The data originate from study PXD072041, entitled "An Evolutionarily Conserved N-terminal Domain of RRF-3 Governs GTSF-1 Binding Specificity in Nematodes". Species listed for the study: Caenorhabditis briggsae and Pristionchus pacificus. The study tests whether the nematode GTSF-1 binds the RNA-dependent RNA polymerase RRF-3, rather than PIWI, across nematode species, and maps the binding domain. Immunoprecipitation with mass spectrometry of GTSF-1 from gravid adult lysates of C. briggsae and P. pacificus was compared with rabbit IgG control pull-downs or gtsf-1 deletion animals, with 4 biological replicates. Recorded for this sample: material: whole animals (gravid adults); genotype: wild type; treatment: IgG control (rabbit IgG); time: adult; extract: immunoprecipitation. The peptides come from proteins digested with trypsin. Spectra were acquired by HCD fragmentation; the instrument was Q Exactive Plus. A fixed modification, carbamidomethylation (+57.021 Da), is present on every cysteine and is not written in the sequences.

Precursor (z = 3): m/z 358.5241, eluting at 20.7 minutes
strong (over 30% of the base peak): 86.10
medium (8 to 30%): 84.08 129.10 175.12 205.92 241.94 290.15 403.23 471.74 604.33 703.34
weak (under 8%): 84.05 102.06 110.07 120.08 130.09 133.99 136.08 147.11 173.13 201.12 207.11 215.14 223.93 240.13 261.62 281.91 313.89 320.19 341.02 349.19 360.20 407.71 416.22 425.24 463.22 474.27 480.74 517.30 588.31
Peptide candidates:
1) IEKDNALDR	0.99
PTMs: none | Theoretical neutral mass: 1072.5513 Da | Precursor mass error: -0.8 ppm | Matched intensity: 59% | Bonds covered: 8 of 8 | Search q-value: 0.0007 | Precursor neutral mass: 1072.550 Da | Order not fixed by the main ion series: none
What each peak is: E-H2O immonium = 84.05, K-NH3 immonium = 84.08, L/I immonium = 86.10, E immonium = 102.06, y1 = 175.12, a2 = 215.14, y2 = 290.15, y3 = 403.23, y7-NH3^2 = 407.71, y7^2 = 416.22, y8-H2O^2 = 471.74, y4 = 474.27, y8^2 = 480.74, y5 = 588.31, y6 = 703.34